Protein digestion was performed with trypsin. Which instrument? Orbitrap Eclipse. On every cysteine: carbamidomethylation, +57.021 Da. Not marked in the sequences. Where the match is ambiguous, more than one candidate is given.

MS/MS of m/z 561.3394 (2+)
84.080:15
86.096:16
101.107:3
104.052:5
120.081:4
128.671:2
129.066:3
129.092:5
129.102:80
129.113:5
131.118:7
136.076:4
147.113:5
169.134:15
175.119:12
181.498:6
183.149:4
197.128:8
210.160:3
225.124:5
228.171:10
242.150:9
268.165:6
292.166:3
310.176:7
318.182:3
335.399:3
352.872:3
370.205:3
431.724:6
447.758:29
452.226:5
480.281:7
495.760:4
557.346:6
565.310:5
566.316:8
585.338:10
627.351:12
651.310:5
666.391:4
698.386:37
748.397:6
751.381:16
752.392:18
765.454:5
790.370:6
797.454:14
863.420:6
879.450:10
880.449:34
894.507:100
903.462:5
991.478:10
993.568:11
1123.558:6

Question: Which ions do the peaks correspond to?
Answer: 147.113 (y1 +K); 310.176 (y2 +Y); 480.281 (y4 +GL); 627.351 (y5 +F); 698.386 (y6 +A); 797.454 (y7 +V); 894.507 (y8 +P); 447.758 (y8++); 993.568 (y9 +V); 228.171 (b2 +KV); 129.102 (y1-H2O); 292.166 (y2-H2O); 210.160 (b2-H2O); 101.107 (a1); 169.134 (internal VP-CO); 197.128 (internal VP); 268.165 (internal PVA); 318.182 (internal VAF); 585.338 (internal PVAFGL); 84.080 (imm(K-NH3)); 86.096 (imm(L/I)); 120.081 (imm(F)); 136.076 (imm(Y))

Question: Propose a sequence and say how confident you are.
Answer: KVPVAFGLYK [99%]

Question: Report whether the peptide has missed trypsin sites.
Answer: 1 missed, following K1.